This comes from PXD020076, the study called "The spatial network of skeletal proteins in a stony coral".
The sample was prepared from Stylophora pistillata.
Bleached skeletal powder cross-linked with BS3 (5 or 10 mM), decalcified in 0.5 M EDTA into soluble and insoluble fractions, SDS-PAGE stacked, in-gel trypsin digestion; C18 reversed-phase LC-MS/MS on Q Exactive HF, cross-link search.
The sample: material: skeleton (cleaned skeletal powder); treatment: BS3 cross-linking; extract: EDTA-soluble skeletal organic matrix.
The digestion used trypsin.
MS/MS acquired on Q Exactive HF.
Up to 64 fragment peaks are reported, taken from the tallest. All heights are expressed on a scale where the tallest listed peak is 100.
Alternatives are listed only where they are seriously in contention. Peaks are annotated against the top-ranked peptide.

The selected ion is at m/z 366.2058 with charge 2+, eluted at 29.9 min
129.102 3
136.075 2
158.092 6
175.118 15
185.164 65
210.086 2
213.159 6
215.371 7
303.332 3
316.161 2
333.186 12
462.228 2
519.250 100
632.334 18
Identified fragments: 158.092 [y1-NH3] | 175.118 [y1] | 185.164 [a2] | 213.159 [b2] | 316.161 [y3-NH3] | 333.186 [y3] | 462.228 [y4] | 519.250 [y5] | 632.334 [y6]
Putative IDs: {"VIGESAR": "99%"}
Modifications: none | Elemental formula: C30H54N10O11 | Theoretical neutral mass: 730.3974 Da | Share of listed intensity explained: 93% | Protein match: SEFIR domain-containing protein (AWC38_SpisGene5244, A0A2B4SJE5) | Species: Stylophora pistillata | Neutral mass: 730.397 Da | Order not fixed by the main ion series: S5-A6